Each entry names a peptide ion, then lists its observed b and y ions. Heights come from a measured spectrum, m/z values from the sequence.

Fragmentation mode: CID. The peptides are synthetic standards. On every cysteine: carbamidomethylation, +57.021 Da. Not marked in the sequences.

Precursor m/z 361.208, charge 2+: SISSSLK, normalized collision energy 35
peak 147.113 3 "y1" / peak 201.123 32 "b2" /
peak 260.197 21 "y2" / peak 261.150 10 "y5^2" /
peak 288.155 2 "b3" / peak 347.229 3 "y3" /
peak 375.187 1 "b4" / peak 434.261 3 "y4" /
peak 462.219 3 "b5" / peak 521.293 100 "y5" /
peak 575.304 1 "b6" / peak 634.377 1 "y6"

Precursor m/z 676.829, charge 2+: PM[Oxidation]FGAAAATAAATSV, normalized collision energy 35
peak 205.118 9 "y2" / peak 245.095 2 "b2" /
peak 306.166 26 "y3" / peak 377.203 25 "y4" /
peak 392.164 5 "b3" / peak 448.240 49 "y5" /
peak 449.185 12 "b4" / peak 519.277 54 "y6" /
peak 520.222 36 "b5" / peak 591.260 44 "b6" /
peak 620.325 100 "y7" / peak 662.297 43 "b7" /
peak 691.362 32 "y8" / peak 733.334 82 "b8" /
peak 762.399 38 "y9" / peak 833.436 18 "y10" /
peak 834.381 67 "b9" / peak 904.473 8 "y11" /
peak 905.419 92 "b10" / peak 961.495 7 "y12" /
peak 976.456 71 "b11" / peak 1047.493 68 "b12" /
peak 1108.563 3 "y13" / peak 1148.541 46 "b13" /
peak 1235.573 1 "b14"

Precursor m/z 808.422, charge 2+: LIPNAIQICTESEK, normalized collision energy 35
peak 227.175 1 "b2" / peak 276.155 1 "y2" /
peak 324.228 1 "b3" / peak 363.187 1 "y3" /
peak 438.271 1 "b4" / peak 492.230 1 "y4" /
peak 509.308 1 "b5" / peak 554.271 1 "y9^2" /
peak 593.278 1 "y5" / peak 622.392 2 "b6" /
peak 695.338 100 "y12^2" / peak 750.451 3 "b7" /
peak 751.880 1 "y13^2" / peak 753.308 2 "y6" /
peak 863.535 2 "b8" / peak 866.392 2 "y7" /
peak 994.451 4 "y8" / peak 1023.566 1 "b9" /
peak 1107.535 2 "y9" / peak 1124.613 1 "b10" /
peak 1178.572 1 "y10" / peak 1253.656 1 "b11" /
peak 1292.615 1 "y11" / peak 1340.688 1 "b12" /
peak 1389.668 4 "y12" / peak 1469.730 1 "b13"

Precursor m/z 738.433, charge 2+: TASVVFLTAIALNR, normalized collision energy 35
peak 260.124 6 "b3" / peak 289.162 26 "y2" /
peak 359.193 21 "b4" / peak 402.246 77 "y3" /
peak 436.272 3 "y8^2" / peak 458.261 20 "b5" /
peak 473.283 92 "y4" / peak 559.340 20 "y10^2" /
peak 586.367 73 "y5" / peak 605.329 14 "b6" /
peak 608.874 74 "y11^2" / peak 652.390 13 "y12^2" /
peak 657.404 65 "y6" / peak 718.413 27 "b7" /
peak 758.452 49 "y7" / peak 819.461 21 "b8" /
peak 871.536 38 "y8" / peak 890.498 37 "b9" /
peak 1003.582 47 "b10" / peak 1018.604 70 "y9" /
peak 1074.619 100 "b11" / peak 1117.673 35 "y10" /
peak 1187.703 40 "b12" / peak 1216.741 19 "y11" /
peak 1301.746 18 "b13" / peak 1303.773 7 "y12" /
peak 1374.810 1 "y13"

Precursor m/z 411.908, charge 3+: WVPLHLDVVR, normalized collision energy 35
peak 175.119 1 "y1" / peak 187.132 1 "y3^2" /
peak 274.187 1 "y2" / peak 286.155 20 "b2" /
peak 301.187 1 "y5^2" / peak 317.179 2 "b5^2" /
peak 369.716 3 "y6^2" / peak 373.256 1 "y3" /
peak 373.721 1 "b6^2" / peak 383.208 1 "b3" /
peak 426.259 1 "y7^2" / peak 431.235 1 "b7^2" /
peak 474.785 100 "y8^2" / peak 488.283 2 "y4" /
peak 496.292 1 "b4" / peak 524.319 13 "y9^2" /
peak 530.303 1 "b9^2" / peak 601.367 3 "y5" /
peak 633.351 1 "b5" / peak 738.426 1 "y6" /
peak 746.435 1 "b6" / peak 851.510 1 "y7" /
peak 861.462 1 "b7" / peak 960.530 1 "b8"

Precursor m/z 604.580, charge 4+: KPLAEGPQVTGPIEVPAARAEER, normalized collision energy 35
peak 170.123 1 "b3^2" / peak 175.119 1 "y1" /
peak 217.106 1 "y3^2" / peak 220.786 1 "y5^3" /
peak 226.155 1 "b2" / peak 268.144 1 "y7^3" /
peak 270.163 1 "b5^2" / peak 304.162 3 "y2" /
peak 333.517 1 "y9^3" / peak 339.239 2 "b3" /
peak 347.200 1 "b7^2" / peak 366.193 1 "y6^2" /
peak 376.532 2 "y10^3" / peak 410.276 3 "b4" /
peak 411.229 7 "b8^2" / peak 414.226 1 "y11^3" /
peak 433.204 1 "y3" / peak 446.577 61 "y12^3" /
peak 450.238 5 "y8^2" / peak 460.764 14 "b9^2" /
peak 465.584 21 "y13^3" / peak 499.773 39 "y9^2" /
peak 504.241 2 "y4" / peak 511.287 29 "b10^2" /
peak 532.290 10 "y15^3" / peak 539.319 4 "b5" /
peak 539.798 24 "b11^2" / peak 564.294 19 "y10^2" /
peak 574.976 4 "y16^3" / peak 588.325 8 "b12^2" /
peak 596.340 25 "b6" / peak 607.327 1 "y17^3" /
peak 620.836 5 "y11^2" / peak 626.334 6 "y18^3" /
peak 638.027 1 "b19^3" / peak 660.342 2 "y5" /
peak 661.706 1 "b20^3" / peak 669.348 79 "y19^3" /
peak 669.362 79 "y12^2" / peak 693.027 5 "y20^3" /
peak 693.393 5 "b7" / peak 697.873 100 "y13^2" /
peak 704.720 2 "b21^3" / peak 709.388 3 "b14^2" /
peak 731.379 4 "y6" / peak 748.397 66 "y14^2" /
peak 758.922 2 "b15^2" / peak 763.073 4 "y22^3" /
peak 797.931 8 "y15^2" / peak 802.417 1 "y7" /
peak 807.448 2 "b16^2" / peak 821.452 8 "b8" /
peak 842.967 3 "b17^2" / peak 878.486 1 "b18^2" /
peak 899.469 1 "y8" / peak 910.487 1 "y17^2" /
peak 920.520 9 "b9" / peak 938.997 1 "y18^2" /
peak 956.536 1 "b19^2" / peak 992.055 1 "b20^2" /
peak 998.538 1 "y9" / peak 1003.519 1 "y19^2" /
peak 1021.568 5 "b10" / peak 1056.576 1 "b21^2" /
peak 1078.589 7 "b11" / peak 1095.579 1 "y21^2" /
peak 1175.642 1 "b12" / peak 1516.837 1 "b15"

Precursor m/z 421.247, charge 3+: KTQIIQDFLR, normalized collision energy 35
peak 175.119 5 "y1" / peak 179.608 1 "b3^2" /
peak 218.139 2 "y3^2" / peak 230.150 2 "b2" /
peak 236.150 3 "b4^2" / peak 275.653 11 "y4^2" /
peak 288.203 14 "y2" / peak 292.692 93 "b5^2" /
peak 339.682 60 "y5^2" / peak 356.721 92 "b6^2" /
peak 358.208 14 "b3" / peak 396.224 23 "y6^2" /
peak 414.235 2 "b7^2" / peak 435.271 20 "y3" /
peak 452.766 15 "y7^2" / peak 471.293 100 "b4" /
peak 487.769 9 "b8^2" / peak 516.795 4 "y8^2" /
peak 544.311 3 "b9^2" / peak 550.298 94 "y4" /
peak 567.319 5 "y9^2" / peak 584.377 49 "b5" /
peak 678.357 97 "y5" / peak 712.435 5 "b6" /
peak 791.441 1 "y6" / peak 827.462 2 "b7" /
peak 904.525 1 "y7" / peak 974.531 1 "b8"